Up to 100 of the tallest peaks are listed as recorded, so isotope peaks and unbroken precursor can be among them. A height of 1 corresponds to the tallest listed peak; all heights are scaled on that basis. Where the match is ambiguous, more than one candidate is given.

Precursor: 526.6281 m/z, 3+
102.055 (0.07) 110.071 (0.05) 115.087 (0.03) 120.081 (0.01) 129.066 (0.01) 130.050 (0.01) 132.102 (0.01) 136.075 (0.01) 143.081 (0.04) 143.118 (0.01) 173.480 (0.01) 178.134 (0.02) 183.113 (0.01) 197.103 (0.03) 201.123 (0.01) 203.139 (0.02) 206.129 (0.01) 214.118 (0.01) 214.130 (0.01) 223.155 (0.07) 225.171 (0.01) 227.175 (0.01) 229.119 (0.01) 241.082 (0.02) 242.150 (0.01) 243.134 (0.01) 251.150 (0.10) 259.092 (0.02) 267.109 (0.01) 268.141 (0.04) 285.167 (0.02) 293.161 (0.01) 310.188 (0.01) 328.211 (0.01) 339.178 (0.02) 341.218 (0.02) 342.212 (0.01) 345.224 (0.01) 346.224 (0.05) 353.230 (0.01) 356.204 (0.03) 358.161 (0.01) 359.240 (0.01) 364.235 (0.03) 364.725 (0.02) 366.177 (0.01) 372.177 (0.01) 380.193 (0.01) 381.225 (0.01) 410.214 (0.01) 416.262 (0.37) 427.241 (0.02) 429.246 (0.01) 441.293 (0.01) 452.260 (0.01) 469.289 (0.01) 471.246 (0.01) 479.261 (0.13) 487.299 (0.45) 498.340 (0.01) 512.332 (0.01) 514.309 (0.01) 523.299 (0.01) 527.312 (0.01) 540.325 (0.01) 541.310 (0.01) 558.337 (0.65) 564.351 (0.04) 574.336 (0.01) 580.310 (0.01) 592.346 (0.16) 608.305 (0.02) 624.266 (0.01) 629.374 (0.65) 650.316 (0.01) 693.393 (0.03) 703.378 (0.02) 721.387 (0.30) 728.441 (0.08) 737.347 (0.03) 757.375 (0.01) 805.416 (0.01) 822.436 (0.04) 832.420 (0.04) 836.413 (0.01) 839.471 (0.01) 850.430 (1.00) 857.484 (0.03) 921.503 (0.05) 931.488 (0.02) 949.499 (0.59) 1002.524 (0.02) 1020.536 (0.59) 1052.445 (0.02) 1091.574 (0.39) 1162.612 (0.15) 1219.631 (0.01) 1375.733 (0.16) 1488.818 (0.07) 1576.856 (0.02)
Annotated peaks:
mz,ion
850.430,b7
629.374,y7
558.337,y6
1020.536,b9
949.499,b8
487.299,y5
1091.574,b10
416.262,y4
721.387,b6
592.346,b5
1375.733,b13
1162.612,b11
479.261,b4
251.150,b2
728.441,y8
102.055,imm(E)
1488.818,b14
223.155,a2
346.224,b3-H2O
110.071,imm(H)
921.503,a8
822.436,a7
143.081,int(AA)
832.420,b7-H2O
564.351,a5
115.087,int(AA-CO)
857.484,y9
693.393,a6
356.204,int(AAGR)
364.235,b3
1002.524,b9-H2O
203.139,y2
364.725,y8^2
241.082,int(EE-H2O)
285.167,int(AGR)
931.488,b8-H2O
259.092,int(EE)
703.378,b6-H2O
359.240,y3
201.123,int(LD-CO)
342.212,y3-NH3
214.130,int(GR)
242.150,int(VAA)
229.119,int(LD)
129.066,int(AG)
227.175,int(LL)
214.118,int(AAA)
574.336,b5-H2O
429.246,y9^2
372.177,int(LEE)
358.161,int(DLE)
243.134,int(LE)
1219.631,b12
471.246,int(LDLE)
839.471,y9-H2O
541.310,y6-NH3
First choice: HLLDLEEVAAAGRLA - 99%
Calculated monoisotopic mass: 1576.8573 Da
Error: +3.3 ppm
Bonds covered: 13 of 14
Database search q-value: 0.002
Neutral mass: 1576.862 Da

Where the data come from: Species sampled: Homo sapiens. Conditions of this sample: run type: fraction series; strain: SK-N-MC expressing HLA-A*02:01; material: cells; health: Ewing sarcoma; treatment: untreated; extract: HLA class I peptides (bb7.2 immunoprecipitation); fraction: 4. Peptides analyzed as is, no protease digest. MS instrument: Orbitrap Fusion.